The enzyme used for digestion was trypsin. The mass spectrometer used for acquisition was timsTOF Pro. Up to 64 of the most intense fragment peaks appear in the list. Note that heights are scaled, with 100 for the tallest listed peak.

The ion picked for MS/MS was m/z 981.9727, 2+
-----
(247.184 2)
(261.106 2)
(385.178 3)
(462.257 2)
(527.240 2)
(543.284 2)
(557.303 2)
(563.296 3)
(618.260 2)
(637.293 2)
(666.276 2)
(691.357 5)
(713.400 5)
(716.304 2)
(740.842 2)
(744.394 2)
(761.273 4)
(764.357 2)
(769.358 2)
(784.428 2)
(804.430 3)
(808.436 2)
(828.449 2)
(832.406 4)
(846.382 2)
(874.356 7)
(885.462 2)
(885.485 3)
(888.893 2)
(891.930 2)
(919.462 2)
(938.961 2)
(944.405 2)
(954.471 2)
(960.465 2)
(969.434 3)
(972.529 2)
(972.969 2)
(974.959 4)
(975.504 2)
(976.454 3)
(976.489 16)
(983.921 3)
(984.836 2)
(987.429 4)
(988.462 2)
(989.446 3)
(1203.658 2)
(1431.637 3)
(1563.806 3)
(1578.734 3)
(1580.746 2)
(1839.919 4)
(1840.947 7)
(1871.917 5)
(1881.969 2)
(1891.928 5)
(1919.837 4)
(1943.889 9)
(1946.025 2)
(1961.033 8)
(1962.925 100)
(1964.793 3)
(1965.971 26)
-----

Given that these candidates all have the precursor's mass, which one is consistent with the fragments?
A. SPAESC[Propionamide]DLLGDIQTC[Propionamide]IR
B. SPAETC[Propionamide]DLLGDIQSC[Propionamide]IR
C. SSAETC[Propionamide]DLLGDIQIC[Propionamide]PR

Answer A: SPAESC[Propionamide]DLLGDIQTC[Propionamide]IR. Looking at matched b and y ions, we get 11 for A, 3 for B and 1 for C.

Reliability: almost certain, 99%
Peaks accounted for:
ion	m/z
y3+	462.257
y4+	563.296
y5+	691.357
y6+	804.430
y7+	919.462
y8+	976.489
y13+	1578.734
b4+	385.178
b7+	761.273
b8+	874.356
b9+	987.429
b9-H2O+	969.434
prec-H2O++	972.969
prec+	1962.925